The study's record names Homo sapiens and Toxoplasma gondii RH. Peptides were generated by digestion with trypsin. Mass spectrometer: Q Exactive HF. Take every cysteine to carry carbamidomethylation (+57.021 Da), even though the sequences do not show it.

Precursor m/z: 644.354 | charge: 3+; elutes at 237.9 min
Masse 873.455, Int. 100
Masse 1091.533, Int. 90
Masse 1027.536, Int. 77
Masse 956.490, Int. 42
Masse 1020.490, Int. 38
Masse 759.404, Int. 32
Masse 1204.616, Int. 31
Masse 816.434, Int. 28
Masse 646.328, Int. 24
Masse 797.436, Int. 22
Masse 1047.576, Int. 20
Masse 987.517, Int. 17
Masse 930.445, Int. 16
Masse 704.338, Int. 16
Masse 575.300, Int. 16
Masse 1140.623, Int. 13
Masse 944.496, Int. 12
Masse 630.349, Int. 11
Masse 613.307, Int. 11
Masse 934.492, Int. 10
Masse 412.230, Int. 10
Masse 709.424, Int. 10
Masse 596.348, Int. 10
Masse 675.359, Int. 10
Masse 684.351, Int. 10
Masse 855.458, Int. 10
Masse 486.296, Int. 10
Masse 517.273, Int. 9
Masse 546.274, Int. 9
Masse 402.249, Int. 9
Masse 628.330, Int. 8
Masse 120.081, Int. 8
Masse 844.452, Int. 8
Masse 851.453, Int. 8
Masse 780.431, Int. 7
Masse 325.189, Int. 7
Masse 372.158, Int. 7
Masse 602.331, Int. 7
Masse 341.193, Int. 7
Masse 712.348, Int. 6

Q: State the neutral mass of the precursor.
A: 1930.040 Da = 3 × (m/z − 1.00728).

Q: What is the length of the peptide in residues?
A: Residue count: 20.

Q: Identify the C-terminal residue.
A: Lysine (K).

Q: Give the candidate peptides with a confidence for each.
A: IGATIASLLAM[Oxidation]GGLAYAGHK
Posterior probability: 0.99
Other candidates: none close

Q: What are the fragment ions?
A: y3 at 341.193, y4 at 412.230, y5 at 575.300, y6 at 646.328, y7 at 759.404, y8 at 816.434, y9 at 873.455, y10 at 1020.490, y11 at 1091.533, y11 2+ at 546.274, y12 at 1204.616, y10-CH4SO at 956.490, y11-CH4SO at 1027.536, y12-CH4SO at 1140.623, b4-H2O at 325.189, b7-H2O at 596.348, b8-H2O at 709.424
Probably co-isolated: KNAPCILFIDEIDAVGR, charge 3, m/z 644.34; its peaks: y4 at 402.249, y5 at 517.273, b6 at 684.351, b7 at 797.436, b8 at 944.496, y9 at 987.517